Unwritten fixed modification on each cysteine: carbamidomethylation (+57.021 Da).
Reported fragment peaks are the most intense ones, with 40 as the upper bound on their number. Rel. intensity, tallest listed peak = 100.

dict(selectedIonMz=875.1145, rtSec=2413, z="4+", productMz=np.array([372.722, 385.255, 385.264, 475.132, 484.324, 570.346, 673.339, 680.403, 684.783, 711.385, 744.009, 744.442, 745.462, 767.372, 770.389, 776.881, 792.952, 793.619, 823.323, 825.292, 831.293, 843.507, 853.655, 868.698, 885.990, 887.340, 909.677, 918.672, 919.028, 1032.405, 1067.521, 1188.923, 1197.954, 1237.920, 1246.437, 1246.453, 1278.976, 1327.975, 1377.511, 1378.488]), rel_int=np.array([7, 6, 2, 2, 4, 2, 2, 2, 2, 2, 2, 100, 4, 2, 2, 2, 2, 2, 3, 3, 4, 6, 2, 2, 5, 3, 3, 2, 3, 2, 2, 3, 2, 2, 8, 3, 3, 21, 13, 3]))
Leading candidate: ART(ph)DEVPAGGSRS(ph)EAEDEDDEDYVPYVPLR
Certainty: 20%
Close rivals: ARTDEVPAGGS(ph)RS(ph)EAEDEDDEDYVPYVPLR [20%]; ART(ph)DEVPAGGS(ph)RSEAEDEDDEDYVPYVPLR [15%]
Neutral mass: 3496.429 Da
Ions assigned under the best match: y6++ at 372.722 | y3 at 385.255 | internal DEDD at 475.132 | y4 at 484.324 | y6 at 744.442 | b21+++ at 792.952 | b22+++ at 831.293 | y7 at 843.507 | b16++ at 887.340 | b24+++ at 918.672 | b21++ at 1188.923 | b22-NH3++ at 1237.920 | b22++ at 1246.437 | b23-H3PO4++ at 1278.976 | b23++ at 1327.975 | b24++ at 1377.511

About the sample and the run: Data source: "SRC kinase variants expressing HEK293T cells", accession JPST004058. Species: Homo sapiens. Enzyme used for proteolysis: trypsin.